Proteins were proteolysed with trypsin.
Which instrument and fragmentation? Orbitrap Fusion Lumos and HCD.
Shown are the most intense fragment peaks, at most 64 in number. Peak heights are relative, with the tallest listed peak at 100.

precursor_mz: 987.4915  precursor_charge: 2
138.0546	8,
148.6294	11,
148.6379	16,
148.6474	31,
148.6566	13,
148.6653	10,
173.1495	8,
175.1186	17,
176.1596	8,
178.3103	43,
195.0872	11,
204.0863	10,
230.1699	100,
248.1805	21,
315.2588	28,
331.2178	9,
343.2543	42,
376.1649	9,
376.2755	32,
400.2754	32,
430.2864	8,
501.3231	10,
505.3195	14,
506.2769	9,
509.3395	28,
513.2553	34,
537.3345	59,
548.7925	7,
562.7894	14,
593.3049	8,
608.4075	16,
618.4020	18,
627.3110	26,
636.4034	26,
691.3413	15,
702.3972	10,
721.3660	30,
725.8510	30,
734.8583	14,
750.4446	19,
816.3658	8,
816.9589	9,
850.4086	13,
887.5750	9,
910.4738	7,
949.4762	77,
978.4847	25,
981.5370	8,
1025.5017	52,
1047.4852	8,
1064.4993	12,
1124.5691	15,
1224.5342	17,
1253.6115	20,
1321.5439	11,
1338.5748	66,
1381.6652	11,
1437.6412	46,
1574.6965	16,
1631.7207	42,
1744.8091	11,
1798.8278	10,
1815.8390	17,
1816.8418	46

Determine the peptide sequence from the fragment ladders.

The precursor ion at m/z 987.4915 carries charge 2+, so its neutral mass is 1972.968 Da.

Reading the y ions from the C-terminus, with water plus a proton (19.018) as the start:
y1 175.1186: +156.1008 = R
y(n) 506.2769: +331.1583 = a gap that this step does not resolve
y(n) 593.3049: +87.0280 = S
y(n) 721.3660: +128.0611 = Q
y(n) 850.4086: +129.0426 = E
y(n) 949.4762: +99.0676 = V
y(n) 1064.4993: +115.0231 = D
y(n) 1224.5342: +160.0349 = C(+57.02)
y(n) 1338.5748: +114.0406 = N
y(n) 1437.6412: +99.0664 = V
y(n) 1574.6965: +137.0553 = H
y(n) 1631.7207: +57.0242 = G
What is left from the last y ion to MH+: 342.26 = L/I with the terminal +229.16

Starting from a proton (1.007), the b series reads from the N-terminus:
b1 343.2543: +342.2470 = L/I with the terminal +229.16
b2 400.2754: +57.0211 = G
b3 537.3345: +137.0591 = H
b4 636.4034: +99.0689 = V
b5 750.4446: +114.0412 = N
b6 910.4738: +160.0292 = C(+57.02)
b7 1025.5017: +115.0279 = D
b8 1124.5691: +99.0674 = V
b9 1253.6115: +129.0424 = E
b10 1381.6652: +128.0537 = Q

Result: [+229.1629]-LGHVNC[+57.0215]DVEQS{331.1583}R, incomplete where a mass is shown. Mass does not tell L from I, so L stands for either.

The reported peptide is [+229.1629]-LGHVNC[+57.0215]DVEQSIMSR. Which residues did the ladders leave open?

Gap 331.1583 -> IMS (331.157)
Peptide mass: 1972.966 Da (calculated).

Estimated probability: 99%
Ion assignments:
  230.1699 intact tag
  949.4762 y8
  1338.5748 y11
  537.3345 b3
  1025.5017 b7
  1437.6412 y12
  343.2543 b1
  1631.7207 y14
  513.2553 b7(2+)
  400.2754 b2
  721.3660 y6
  725.8510 b11-H2O(2+)
  315.2588 a1
  509.3395 a3
  636.4034 b4
  627.3110 b9(2+)
  978.4847 prec-H2O(2+)
  1253.6115 b9
  750.4446 b5
  175.1186 y1
  1224.5342 y10
  1574.6965 y13
  608.4075 a4
  1124.5691 b8
  691.3413 b10(2+)
  562.7894 b8(2+)
  734.8583 b11(2+)
  850.4086 y7
  1064.4993 y9
  1381.6652 b10
  1321.5439 y11-NH3
  195.0872 int. GH
  506.2769 y4
  376.1649 y3-NH3
  816.3658 y14(2+)
  593.3049 y5
  1047.4852 y9-NH3
  910.4738 b6